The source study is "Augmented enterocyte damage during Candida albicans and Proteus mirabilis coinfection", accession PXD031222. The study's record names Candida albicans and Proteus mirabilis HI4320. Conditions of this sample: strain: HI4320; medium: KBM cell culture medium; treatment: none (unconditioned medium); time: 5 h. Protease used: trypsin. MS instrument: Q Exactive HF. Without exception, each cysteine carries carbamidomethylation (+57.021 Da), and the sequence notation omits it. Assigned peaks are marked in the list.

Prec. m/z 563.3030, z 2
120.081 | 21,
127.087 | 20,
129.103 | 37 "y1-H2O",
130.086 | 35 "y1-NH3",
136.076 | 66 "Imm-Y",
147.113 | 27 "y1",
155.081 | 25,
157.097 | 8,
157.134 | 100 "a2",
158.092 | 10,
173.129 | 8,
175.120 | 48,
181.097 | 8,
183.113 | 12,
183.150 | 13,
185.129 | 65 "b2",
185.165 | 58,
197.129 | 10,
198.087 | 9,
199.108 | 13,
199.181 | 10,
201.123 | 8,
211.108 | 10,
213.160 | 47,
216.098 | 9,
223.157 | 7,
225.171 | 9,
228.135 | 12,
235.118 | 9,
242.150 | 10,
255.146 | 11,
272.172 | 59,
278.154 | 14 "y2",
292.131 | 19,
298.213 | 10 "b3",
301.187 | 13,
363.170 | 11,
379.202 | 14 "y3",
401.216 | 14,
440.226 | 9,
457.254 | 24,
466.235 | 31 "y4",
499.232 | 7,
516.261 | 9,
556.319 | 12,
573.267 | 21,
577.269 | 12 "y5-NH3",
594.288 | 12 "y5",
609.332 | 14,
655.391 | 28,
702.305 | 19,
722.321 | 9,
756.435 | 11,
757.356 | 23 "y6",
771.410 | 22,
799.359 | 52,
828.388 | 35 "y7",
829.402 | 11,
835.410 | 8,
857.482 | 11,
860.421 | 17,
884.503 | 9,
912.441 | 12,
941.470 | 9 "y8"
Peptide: ALIAYQSTMK
Match probability: 99%
Theoretical neutral mass: 1124.5900 Da
Precursor mass error: +1.3 ppm
Neutral mass: 1124.591 Da
Termini: one end was not made by the enzyme
Residues whose order the peaks leave open: A1-L2